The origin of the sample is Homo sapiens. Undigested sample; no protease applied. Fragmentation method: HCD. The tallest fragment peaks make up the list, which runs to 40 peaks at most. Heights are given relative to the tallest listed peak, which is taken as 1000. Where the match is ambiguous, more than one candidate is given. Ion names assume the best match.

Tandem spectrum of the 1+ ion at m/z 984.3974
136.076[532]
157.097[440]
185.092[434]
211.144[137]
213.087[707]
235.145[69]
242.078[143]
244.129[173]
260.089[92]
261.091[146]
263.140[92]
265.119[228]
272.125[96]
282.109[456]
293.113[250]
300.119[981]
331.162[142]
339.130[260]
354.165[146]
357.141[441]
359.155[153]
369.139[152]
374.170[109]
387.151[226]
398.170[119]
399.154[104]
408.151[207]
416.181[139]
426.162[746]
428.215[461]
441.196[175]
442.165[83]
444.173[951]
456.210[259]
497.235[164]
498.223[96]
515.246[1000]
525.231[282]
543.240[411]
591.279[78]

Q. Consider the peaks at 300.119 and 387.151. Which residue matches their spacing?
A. Gap: 87.032 | Match: serine (S) | Residue mass: 87.032

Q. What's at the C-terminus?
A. Methionine, i.e. M.

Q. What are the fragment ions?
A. [(442.17, "y3 +YEM"), (185.09, "b2 +SP"), (300.12, "b3 +D"), (387.15, "b4 +S"), (444.17, "b5 +G"), (543.24, "b6 +V"), (261.09, "y2-H2O"), (369.14, "b4-H2O"), (426.16, "b5-H2O"), (525.23, "b6-H2O"), (157.10, "a2"), (272.13, "a3"), (359.16, "a4"), (416.18, "a5"), (515.25, "a6"), (213.09, "internal PD"), (235.15, "internal VY-CO"), (242.08, "internal DSG-H2O"), (244.13, "internal SGV"), (260.09, "internal DSG"), (263.14, "internal VY"), (265.12, "internal YE-CO"), (293.11, "internal YE"), (357.14, "internal PDSG"), (456.21, "internal PDSGV"), (136.08, "imm Y")]

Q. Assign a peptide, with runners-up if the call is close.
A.
  SPDSGVYEM - 99%

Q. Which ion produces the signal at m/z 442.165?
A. The ion observed at m/z 442.165 is y3. It represents the last 3 residues (YEM), charge 1+.

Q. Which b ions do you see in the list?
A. b2, b3, b4, b5 and b6.

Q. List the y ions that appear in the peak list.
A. y3.